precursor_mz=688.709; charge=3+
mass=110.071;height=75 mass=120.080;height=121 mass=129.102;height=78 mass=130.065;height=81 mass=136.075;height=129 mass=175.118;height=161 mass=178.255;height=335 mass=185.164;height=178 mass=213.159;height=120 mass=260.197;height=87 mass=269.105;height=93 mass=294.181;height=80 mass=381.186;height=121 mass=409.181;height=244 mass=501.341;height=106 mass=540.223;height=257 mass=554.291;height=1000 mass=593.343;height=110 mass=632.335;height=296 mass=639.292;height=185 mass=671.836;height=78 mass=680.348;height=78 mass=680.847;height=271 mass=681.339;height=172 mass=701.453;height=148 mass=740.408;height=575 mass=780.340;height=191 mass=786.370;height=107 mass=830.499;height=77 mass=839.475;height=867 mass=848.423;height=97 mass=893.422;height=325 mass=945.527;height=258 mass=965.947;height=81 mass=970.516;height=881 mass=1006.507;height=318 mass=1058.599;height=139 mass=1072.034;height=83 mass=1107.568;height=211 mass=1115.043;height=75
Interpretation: KTEEEYLLIDESLLQLK
P(correct): 0.99
Modifications: none | Bonds covered: 8 of 16 | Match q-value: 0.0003 | Observed mass: 2063.105 Da | Stretches of unproven order: K1-Y6, S12-L13, L14-Q15, L16-K17
Fragment annotation:
893.422 b7
1006.507 b8
945.527 y8
780.340 b6
701.453 y6
1058.599 y9
136.075 imm. Y
501.341 y4
260.197 y2
129.102 y1-18
830.499 y7

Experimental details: Sample details: organism: Saccharomyces cerevisiae. Peptides were produced with trypsin as the protease. Fragmentation | HCD.